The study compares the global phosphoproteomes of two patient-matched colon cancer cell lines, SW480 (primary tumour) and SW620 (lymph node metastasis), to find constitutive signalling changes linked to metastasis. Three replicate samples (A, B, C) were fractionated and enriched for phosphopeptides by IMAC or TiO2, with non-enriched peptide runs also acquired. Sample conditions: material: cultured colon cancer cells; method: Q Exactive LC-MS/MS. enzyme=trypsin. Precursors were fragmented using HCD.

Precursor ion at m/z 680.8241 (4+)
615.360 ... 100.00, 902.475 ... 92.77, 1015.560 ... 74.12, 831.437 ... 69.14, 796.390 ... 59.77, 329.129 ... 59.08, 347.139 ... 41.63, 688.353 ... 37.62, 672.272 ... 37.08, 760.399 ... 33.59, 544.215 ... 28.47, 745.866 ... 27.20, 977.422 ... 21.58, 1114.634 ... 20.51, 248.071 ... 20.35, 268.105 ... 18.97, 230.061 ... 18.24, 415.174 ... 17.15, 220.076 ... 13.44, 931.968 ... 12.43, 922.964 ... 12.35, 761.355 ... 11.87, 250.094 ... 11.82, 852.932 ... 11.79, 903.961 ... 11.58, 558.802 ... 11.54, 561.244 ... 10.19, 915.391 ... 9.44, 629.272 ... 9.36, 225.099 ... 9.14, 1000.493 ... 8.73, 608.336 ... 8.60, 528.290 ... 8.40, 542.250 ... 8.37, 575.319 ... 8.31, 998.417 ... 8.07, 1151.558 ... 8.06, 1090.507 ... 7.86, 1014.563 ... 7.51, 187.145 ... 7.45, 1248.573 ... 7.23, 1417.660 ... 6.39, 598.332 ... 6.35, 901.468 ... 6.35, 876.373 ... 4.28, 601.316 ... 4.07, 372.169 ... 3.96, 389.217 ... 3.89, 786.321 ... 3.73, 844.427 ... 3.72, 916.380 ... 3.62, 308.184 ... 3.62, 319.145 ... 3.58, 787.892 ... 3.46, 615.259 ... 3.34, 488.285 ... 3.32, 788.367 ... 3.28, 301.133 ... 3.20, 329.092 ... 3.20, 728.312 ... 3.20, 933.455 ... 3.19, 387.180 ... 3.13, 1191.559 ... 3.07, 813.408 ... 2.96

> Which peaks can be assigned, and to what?
250.094 [b2-H2O], 268.105 [b2], 308.184 [y5++], 372.169 [int. QWG], 387.180 [a3], 415.174 [b3], 544.215 [b4], 558.802 [y9++], 598.332 [y5-NH3], 608.336 [y10++], 615.360 [y5], 672.272 [b5], 688.353 [y11++], 745.866 [y12++], 796.390 [y13++], 844.427 [y14-NH3++], 852.932 [y14++], 922.964 [y16-H2O++], 931.968 [y16++], 998.417 [b8-H2O]

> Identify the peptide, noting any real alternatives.
[Carbamyl]-SHFEQWGTLTDC[Carbamidomethyl]VVMRDPNTKR [99%]

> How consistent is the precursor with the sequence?
Calculation gives m/z 680.8222, hence an error of +2.9 ppm.

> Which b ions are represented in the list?
b2, b3, b4 and b5.

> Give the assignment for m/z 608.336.
The peak at m/z 608.336 is the ion y10++, which here means the last 10 residues (VVMRDPNTKR), charge 2+.

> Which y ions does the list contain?
y5, y9, y10, y11, y12, y13, y14 and y16.